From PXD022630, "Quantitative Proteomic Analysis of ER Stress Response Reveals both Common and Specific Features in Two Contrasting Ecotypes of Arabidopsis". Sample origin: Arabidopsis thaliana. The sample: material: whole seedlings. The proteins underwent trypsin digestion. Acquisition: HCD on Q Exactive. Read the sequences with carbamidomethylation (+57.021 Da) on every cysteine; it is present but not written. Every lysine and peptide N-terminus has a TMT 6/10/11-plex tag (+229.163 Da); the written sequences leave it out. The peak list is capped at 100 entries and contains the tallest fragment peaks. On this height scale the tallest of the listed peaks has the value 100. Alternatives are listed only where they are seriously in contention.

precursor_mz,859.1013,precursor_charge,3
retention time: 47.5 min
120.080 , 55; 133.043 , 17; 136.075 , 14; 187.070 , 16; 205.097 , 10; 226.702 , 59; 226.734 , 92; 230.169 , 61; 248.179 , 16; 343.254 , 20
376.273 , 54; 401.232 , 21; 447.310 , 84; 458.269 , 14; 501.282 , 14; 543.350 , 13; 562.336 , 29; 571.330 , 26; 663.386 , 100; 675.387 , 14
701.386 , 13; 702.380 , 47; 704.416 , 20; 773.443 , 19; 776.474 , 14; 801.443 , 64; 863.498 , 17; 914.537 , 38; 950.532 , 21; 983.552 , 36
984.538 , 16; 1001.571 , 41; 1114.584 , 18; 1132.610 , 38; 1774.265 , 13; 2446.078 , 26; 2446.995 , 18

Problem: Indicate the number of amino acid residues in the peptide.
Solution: Peptide length = 19 residues.

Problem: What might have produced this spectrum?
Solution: LNNMVISMFGECSSITDAK (prob. 0.99)

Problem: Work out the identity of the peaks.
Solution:
m/z 120.080: immonium F
m/z 133.043: immonium C(cam)
m/z 187.070: internal-GE
m/z 205.097: internal-FG
m/z 230.169: whole tag
m/z 343.254: b1
m/z 376.273: y1
m/z 447.310: y2
m/z 543.350: a3
m/z 562.336: y3
m/z 571.330: b3
m/z 663.386: y4
m/z 702.380: b4
m/z 773.443: a5
m/z 776.474: y5
m/z 801.443: b5
m/z 863.498: y6
m/z 914.537: b6
m/z 950.532: y7
m/z 983.552: b7-H2O
m/z 984.538: b7-NH3
m/z 1001.571: b7
m/z 1114.584: b8-H2O
m/z 1132.610: b8